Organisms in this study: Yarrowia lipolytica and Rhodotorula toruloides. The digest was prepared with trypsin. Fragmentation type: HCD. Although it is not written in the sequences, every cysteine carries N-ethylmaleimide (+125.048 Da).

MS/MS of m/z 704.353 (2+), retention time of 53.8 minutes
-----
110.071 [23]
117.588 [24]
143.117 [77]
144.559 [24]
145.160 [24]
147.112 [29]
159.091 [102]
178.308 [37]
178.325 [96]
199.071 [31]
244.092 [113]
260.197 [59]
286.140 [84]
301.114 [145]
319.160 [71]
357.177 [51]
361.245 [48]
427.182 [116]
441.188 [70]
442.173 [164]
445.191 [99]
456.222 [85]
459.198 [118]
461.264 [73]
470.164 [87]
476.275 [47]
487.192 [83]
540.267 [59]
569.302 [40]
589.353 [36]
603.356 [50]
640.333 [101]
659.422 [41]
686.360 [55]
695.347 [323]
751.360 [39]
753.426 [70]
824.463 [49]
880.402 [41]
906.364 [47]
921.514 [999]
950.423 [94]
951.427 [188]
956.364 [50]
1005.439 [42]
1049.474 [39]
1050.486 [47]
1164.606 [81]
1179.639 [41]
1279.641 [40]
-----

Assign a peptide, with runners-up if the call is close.
QDGWPALAIHGDK, 0.99

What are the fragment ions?
* 110.071 = imm(H)
* 147.112 = y1
* 159.091 = imm(W)
* 244.092 = b2
* 301.114 = b3
* 319.160 = y3
* 456.222 = y4
* 459.198 = a4
* 461.264 = y9++
* 470.164 = b4-NH3
* 487.192 = b4
* 569.302 = y5
* 603.356 = internal-PALAIH
* 640.333 = y6
* 695.347 = prec-H2O++
* 753.426 = y7
* 824.463 = y8
* 921.514 = y9
* 1164.606 = y11
* 1279.641 = y12

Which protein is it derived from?
ATP-dependent RNA helicase DBP2 (DBP2, Q6C4D4, Yarrowia lipolytica), residues 385 to 397 (other genes whose proteins hold it: 4).

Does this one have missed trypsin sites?
Count: 0.